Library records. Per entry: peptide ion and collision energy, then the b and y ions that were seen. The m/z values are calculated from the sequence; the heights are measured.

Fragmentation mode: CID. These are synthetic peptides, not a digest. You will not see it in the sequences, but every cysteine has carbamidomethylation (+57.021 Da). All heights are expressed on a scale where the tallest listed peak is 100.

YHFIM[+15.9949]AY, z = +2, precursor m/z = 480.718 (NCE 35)
| 182.081 | 59 | "y1",
| 253.118 | 45 | "y2",
| 301.130 | 4 | "b2",
| 354.662 | 5 | "b5^2",
| 390.181 | 19 | "b6^2",
| 400.154 | 15 | "y3",
| 448.198 | 4 | "b3",
| 513.238 | 3 | "y4",
| 561.282 | 15 | "b4",
| 660.306 | 5 | "y5",
| 708.317 | 70 | "b5",
| 779.354 | 100 | "b6",
| 797.365 | 2 | "y6"

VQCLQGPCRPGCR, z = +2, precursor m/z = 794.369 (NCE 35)
| 228.134 | 3 | "b2",
| 335.150 | 4 | "y2",
| 388.165 | 24 | "b3",
| 392.171 | 5 | "y3",
| 451.708 | 3 | "y7^2",
| 480.219 | 8 | "y8^2",
| 489.224 | 100 | "y4",
| 501.249 | 8 | "b4",
| 544.248 | 8 | "y9^2",
| 550.260 | 4 | "b9^2",
| 600.790 | 21 | "y10^2",
| 627.298 | 2 | "b11^2",
| 629.308 | 11 | "b5",
| 645.325 | 5 | "y5",
| 680.805 | 14 | "y11^2",
| 686.329 | 13 | "b6",
| 707.313 | 2 | "b12^2",
| 744.834 | 5 | "y12^2",
| 783.382 | 1 | "b7",
| 902.408 | 5 | "y7",
| 943.412 | 38 | "b8",
| 959.430 | 11 | "y8",
| 1099.514 | 96 | "b9",
| 1253.588 | 5 | "b11",
| 1360.603 | 1 | "y11",
| 1413.618 | 15 | "b12"

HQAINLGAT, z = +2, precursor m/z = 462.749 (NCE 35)
| 191.103 | 2 | "y2",
| 248.124 | 2 | "y3",
| 339.190 | 2 | "b6^2",
| 361.208 | 4 | "y4",
| 367.701 | 24 | "b7^2",
| 403.219 | 100 | "b8^2",
| 450.246 | 7 | "b4",
| 475.251 | 6 | "y5",
| 564.289 | 5 | "b5",
| 677.373 | 9 | "b6",
| 734.394 | 16 | "b7",
| 805.432 | 33 | "b8"

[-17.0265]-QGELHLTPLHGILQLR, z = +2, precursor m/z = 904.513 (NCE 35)
| 416.262 | 2 | "y3",
| 529.346 | 6 | "y4",
| 548.246 | 51 | "b5",
| 630.893 | 1 | "y11^2",
| 642.430 | 2 | "y5",
| 661.330 | 29 | "b6",
| 699.451 | 37 | "y6",
| 755.964 | 11 | "y13^2",
| 760.915 | 2 | "b14^2",
| 762.378 | 31 | "b7",
| 836.510 | 16 | "y7",
| 949.594 | 4 | "y8",
| 972.515 | 6 | "b9",
| 1046.647 | 100 | "y9",
| 1109.574 | 10 | "b10",
| 1147.695 | 67 | "y10",
| 1166.595 | 2 | "b11",
| 1260.779 | 29 | "y11",
| 1279.679 | 5 | "b12",
| 1392.763 | 3 | "b13",
| 1397.838 | 1 | "y12",
| 1520.822 | 2 | "b14",
| 1633.906 | 3 | "b15"

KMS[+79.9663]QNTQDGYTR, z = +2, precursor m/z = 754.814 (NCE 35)
| 260.143 | 11 | "b2",
| 276.167 | 5 | "y2",
| 427.141 | 2 | "b3",
| 439.230 | 3 | "y3",
| 477.717 | 2 | "y8^2",
| 496.251 | 100 | "y4",
| 541.747 | 1 | "y9^2",
| 555.200 | 2 | "b4",
| 611.278 | 23 | "y5",
| 625.246 | 1 | "y10^2",
| 669.243 | 5 | "b5",
| 690.766 | 12 | "y11^2",
| 739.337 | 12 | "y6",
| 770.290 | 2 | "b6",
| 840.385 | 12 | "y7",
| 898.349 | 9 | "b7",
| 954.428 | 23 | "y8",
| 1013.376 | 41 | "b8",
| 1070.397 | 1 | "b9",
| 1082.486 | 37 | "y9",
| 1233.461 | 4 | "b10",
| 1249.484 | 12 | "y10",
| 1334.508 | 1 | "b11",
| 1380.525 | 3 | "y11"

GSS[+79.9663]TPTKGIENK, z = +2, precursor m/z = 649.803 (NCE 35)
| 261.156 | 13 | "y2",
| 312.059 | 1 | "b3",
| 390.198 | 4 | "y3",
| 443.753 | 3 | "y8^2",
| 494.277 | 100 | "y9^2",
| 503.282 | 2 | "y4",
| 519.729 | 4 | "b10^2",
| 560.304 | 12 | "y5",
| 576.750 | 2 | "b11^2",
| 577.776 | 10 | "y10^2",
| 611.207 | 2 | "b6",
| 621.292 | 1 | "y11^2",
| 688.399 | 3 | "y6",
| 739.302 | 1 | "b7",
| 796.324 | 2 | "b8",
| 886.499 | 21 | "y8",
| 909.408 | 5 | "b9",
| 987.547 | 22 | "y9",
| 1038.450 | 6 | "b10",
| 1152.493 | 1 | "b11"

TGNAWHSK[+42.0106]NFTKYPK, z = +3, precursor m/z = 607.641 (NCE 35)
| 244.166 | 9 | "y2",
| 273.119 | 8 | "b3",
| 344.156 | 11 | "b4",
| 392.224 | 2 | "y6^2",
| 407.229 | 9 | "y3",
| 449.245 | 5 | "y7^2",
| 462.720 | 3 | "b8^2",
| 519.741 | 5 | "b9^2",
| 530.236 | 8 | "b5",
| 534.298 | 7 | "y8^2",
| 535.324 | 7 | "y4",
| 577.814 | 28 | "y9^2",
| 593.275 | 16 | "b10^2",
| 636.372 | 12 | "y5",
| 643.799 | 2 | "b11^2",
| 646.343 | 35 | "y10^2",
| 667.295 | 7 | "b6",
| 707.847 | 3 | "b12^2",
| 739.383 | 60 | "y11^2",
| 754.327 | 3 | "b7",
| 774.902 | 75 | "y12^2",
| 783.440 | 8 | "y6",
| 789.378 | 23 | "b13^2",
| 831.923 | 100 | "y13^2",
| 837.905 | 12 | "b14^2",
| 860.434 | 40 | "y14^2",
| 897.483 | 11 | "y7",
| 924.432 | 2 | "b8",
| 1038.475 | 3 | "b9",
| 1067.588 | 3 | "y8",
| 1154.620 | 2 | "y9",
| 1185.544 | 1 | "b10",
| 1286.591 | 1 | "b11"

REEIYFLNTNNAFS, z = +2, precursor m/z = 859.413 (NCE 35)
| 253.118 | 1 | "y2",
| 415.194 | 6 | "b3",
| 438.198 | 1 | "y4",
| 528.278 | 15 | "b4",
| 552.241 | 2 | "y5",
| 583.796 | 4 | "b9^2",
| 640.817 | 4 | "b10^2",
| 653.289 | 11 | "y6",
| 691.341 | 31 | "b5",
| 697.839 | 5 | "b11^2",
| 733.357 | 100 | "b12^2",
| 767.332 | 22 | "y7",
| 806.891 | 52 | "b13^2",
| 838.409 | 28 | "b6",
| 880.416 | 11 | "y8",
| 951.493 | 49 | "b7",
| 1027.484 | 17 | "y9",
| 1065.536 | 19 | "b8",
| 1166.584 | 10 | "b9",
| 1190.548 | 11 | "y10",
| 1280.627 | 6 | "b10",
| 1303.632 | 2 | "y11",
| 1394.670 | 5 | "b11",
| 1432.674 | 1 | "y12",
| 1465.707 | 9 | "b12"

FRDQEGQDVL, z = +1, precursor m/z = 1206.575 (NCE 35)
| 419.204 | 5 | "b3",
| 547.262 | 2 | "b4",
| 676.305 | 12 | "b5",
| 733.326 | 2 | "b6",
| 861.385 | 3 | "b7",
| 976.412 | 100 | "b8",
| 1059.506 | 1 | "y9",
| 1075.480 | 6 | "b9"

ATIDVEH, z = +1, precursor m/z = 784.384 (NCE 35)
| 285.119 | 100 | "y2",
| 384.188 | 76 | "y3",
| 401.203 | 61 | "b4",
| 499.215 | 63 | "y4",
| 500.271 | 76 | "b5",
| 612.299 | 58 | "y5",
| 629.314 | 84 | "b6",
| 713.346 | 13 | "y6"

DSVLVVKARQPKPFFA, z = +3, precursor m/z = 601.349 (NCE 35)
| 203.066 | 2 | "b2",
| 237.123 | 2 | "y2",
| 302.135 | 10 | "b3",
| 384.192 | 1 | "y3",
| 415.219 | 6 | "b4",
| 481.245 | 7 | "y4",
| 484.798 | 5 | "b9^2",
| 495.780 | 4 | "y8^2",
| 514.287 | 5 | "b5",
| 531.298 | 13 | "y9^2",
| 548.827 | 5 | "b10^2",
| 595.346 | 4 | "y10^2",
| 609.340 | 2 | "y5",
| 644.880 | 74 | "y11^2",
| 661.401 | 7 | "b12^2",
| 694.414 | 75 | "y12^2",
| 706.392 | 21 | "y6",
| 709.928 | 2 | "b13^2",
| 741.451 | 2 | "b7",
| 750.956 | 100 | "y13^2",
| 783.462 | 17 | "b14^2",
| 800.490 | 23 | "y14^2",
| 812.488 | 1 | "b8",
| 856.996 | 13 | "b15^2",
| 1061.589 | 1 | "y9"

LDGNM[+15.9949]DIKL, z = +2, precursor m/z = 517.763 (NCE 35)
| 229.118 | 9 | "b2",
| 260.197 | 19 | "y2",
| 373.281 | 16 | "y3",
| 375.197 | 10 | "y6^2",
| 403.707 | 3 | "y7^2",
| 452.216 | 100 | "b8^2",
| 461.221 | 11 | "y8^2",
| 488.308 | 3 | "y4",
| 547.218 | 3 | "b5",
| 635.343 | 2 | "y5",
| 662.245 | 15 | "b6",
| 749.386 | 2 | "y6",
| 775.329 | 25 | "b7",
| 806.408 | 22 | "y7",
| 903.424 | 51 | "b8",
| 921.435 | 5 | "y8"

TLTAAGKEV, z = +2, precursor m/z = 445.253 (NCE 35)
| 215.139 | 31 | "b2",
| 247.129 | 3 | "y2",
| 316.187 | 10 | "b3",
| 338.187 | 10 | "y7^2",
| 375.224 | 2 | "y3",
| 387.224 | 14 | "b4",
| 394.729 | 1 | "y8^2",
| 432.245 | 23 | "y4",
| 458.261 | 7 | "b5",
| 503.282 | 22 | "y5",
| 515.282 | 2 | "b6",
| 574.320 | 22 | "y6",
| 643.377 | 6 | "b7",
| 675.367 | 100 | "y7",
| 772.420 | 26 | "b8"